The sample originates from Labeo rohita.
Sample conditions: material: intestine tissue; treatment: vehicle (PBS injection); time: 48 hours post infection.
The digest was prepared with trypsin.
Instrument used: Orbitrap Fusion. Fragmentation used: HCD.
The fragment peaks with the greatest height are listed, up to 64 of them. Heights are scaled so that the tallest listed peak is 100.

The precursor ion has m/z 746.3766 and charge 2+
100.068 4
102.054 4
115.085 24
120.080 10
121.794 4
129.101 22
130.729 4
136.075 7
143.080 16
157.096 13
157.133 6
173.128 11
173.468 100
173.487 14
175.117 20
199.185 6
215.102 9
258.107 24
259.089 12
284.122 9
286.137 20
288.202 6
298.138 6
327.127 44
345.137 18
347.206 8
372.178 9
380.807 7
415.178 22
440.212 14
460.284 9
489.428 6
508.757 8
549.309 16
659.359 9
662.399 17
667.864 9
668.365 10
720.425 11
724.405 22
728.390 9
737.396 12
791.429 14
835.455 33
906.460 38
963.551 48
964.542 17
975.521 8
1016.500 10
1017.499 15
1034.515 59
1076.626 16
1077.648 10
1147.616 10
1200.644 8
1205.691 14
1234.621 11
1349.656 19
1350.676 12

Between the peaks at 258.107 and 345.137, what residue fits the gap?
Peak-to-peak difference 87.030; matches serine (S), residue mass 87.032.

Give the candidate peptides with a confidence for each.
  [Carbamyl]-VDSLQDEINFLR (prob. 90%)

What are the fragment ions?
y1 175.117
y2 288.202
y4 549.309
y5 662.399
y6 791.429
y7 906.460
y8 1034.515
y10 1234.621
y11 1349.656
b1 143.080
b2 258.107
b3 345.137
y8-H2O 1016.500
y8-NH3 1017.499
y8-H2O²⁺ 508.757
b3-H2O 327.127
b4-H2O 440.212
a1 115.085
immonium E 102.054
immonium F 120.080

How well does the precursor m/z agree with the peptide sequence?
The calculated m/z comes out at 746.3755, for an error of +1.4 ppm.

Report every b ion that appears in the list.
b1, b2 and b3.